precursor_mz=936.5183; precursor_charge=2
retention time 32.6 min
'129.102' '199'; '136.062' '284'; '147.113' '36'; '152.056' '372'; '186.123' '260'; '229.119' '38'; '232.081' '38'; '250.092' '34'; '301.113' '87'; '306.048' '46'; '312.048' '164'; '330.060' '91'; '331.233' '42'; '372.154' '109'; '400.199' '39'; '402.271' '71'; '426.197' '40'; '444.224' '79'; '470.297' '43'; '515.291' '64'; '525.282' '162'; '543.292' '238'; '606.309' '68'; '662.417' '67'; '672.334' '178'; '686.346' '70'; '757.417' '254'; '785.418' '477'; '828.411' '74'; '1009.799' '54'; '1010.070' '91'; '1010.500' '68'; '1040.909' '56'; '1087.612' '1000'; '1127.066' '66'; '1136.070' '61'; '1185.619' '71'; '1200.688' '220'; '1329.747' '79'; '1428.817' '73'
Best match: [Gln->pyro-Glu]-QFGKVEIPQEAFIAALK (high, 99%)
Modifications: cyclisation to pyroglutamate on the N-terminus
Mass error: +1.5 ppm
Cleavages seen: 8 of 16
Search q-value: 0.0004
Protein: Elongation factor 4 (lepA, B8H2Z7)
Location: 582-598
Species: Caulobacter vibrioides
Order taken from the database: Q1-K4, P8-A11, F12-I13, A15-L16
Annotation: 1087.61 -> y10 | 785.42 -> b7 | 186.12 -> internal GK | 543.29 -> b5 | 1200.69 -> y11 | 129.10 -> y1-18 | 672.33 -> b6 | 525.28 -> b5-18 | 444.22 -> b4 | 1329.75 -> y12 | 1428.82 -> y13 | 402.27 -> y4 | 686.35 -> internal PQEAFI | 662.42 -> y6 | 470.30 -> internal KVEI | 331.23 -> y3 | 426.20 -> internal PQEA | 229.12 -> internal VE | 147.11 -> y1

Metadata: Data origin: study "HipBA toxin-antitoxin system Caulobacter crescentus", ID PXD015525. The sample was prepared from Caulobacter vibrioides NA1000. Sample conditions: strain: NA1000; material: cells; genotype: wild type; time: exponential phase; medium: PYE; extract: SCX fraction, IMAC phosphopeptide enrichment. The protein sample was treated with trypsin for digestion. The peptide ions were fragmented by HCD; the mass spectrometer was Q Exactive.